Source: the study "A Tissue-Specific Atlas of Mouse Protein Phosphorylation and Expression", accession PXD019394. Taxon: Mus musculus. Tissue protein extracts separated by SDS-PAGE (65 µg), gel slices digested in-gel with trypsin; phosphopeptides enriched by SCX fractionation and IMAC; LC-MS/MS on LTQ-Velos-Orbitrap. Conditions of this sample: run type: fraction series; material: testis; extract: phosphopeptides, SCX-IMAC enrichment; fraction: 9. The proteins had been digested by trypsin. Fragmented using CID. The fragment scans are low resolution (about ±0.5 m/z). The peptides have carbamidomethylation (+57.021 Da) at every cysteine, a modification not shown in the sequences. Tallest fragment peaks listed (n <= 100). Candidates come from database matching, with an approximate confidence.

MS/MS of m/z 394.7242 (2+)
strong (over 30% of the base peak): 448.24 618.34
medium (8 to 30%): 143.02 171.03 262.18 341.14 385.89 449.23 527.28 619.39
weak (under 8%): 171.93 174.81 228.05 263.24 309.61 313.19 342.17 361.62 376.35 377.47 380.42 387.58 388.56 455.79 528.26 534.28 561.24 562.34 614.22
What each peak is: 262.18 y2 +SR | 448.24 y3 +W | 561.24 y4 +L | 618.34 y5 +G | 309.61 y5²⁺ | 171.03 b2 +GI | 341.14 b4 +GL | 527.28 b5 +W | 614.22 b6 +S | 143.02 a2 | 313.19 a4 | 385.89 precursor-H2O²⁺ | 449.23 y3 M+1 | 528.26 b5 M+1 | 619.39 y5 M+1
Ranking:
- GIGLWSR	95%
Modifications: none
Molecular formula: C36H57N11O9
Calculated mass: 787.4341 Da
Precursor error: -0.3 ppm
Explained intensity: 92%
Backbone bonds with an ion: 5 of 6
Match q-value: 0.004
Protein match: Mediator of DNA damage checkpoint protein 1 (Mdc1, Q5PSV9)
Location: 410-416
Organism: Mus musculus
Measured neutral mass: 787.434 Da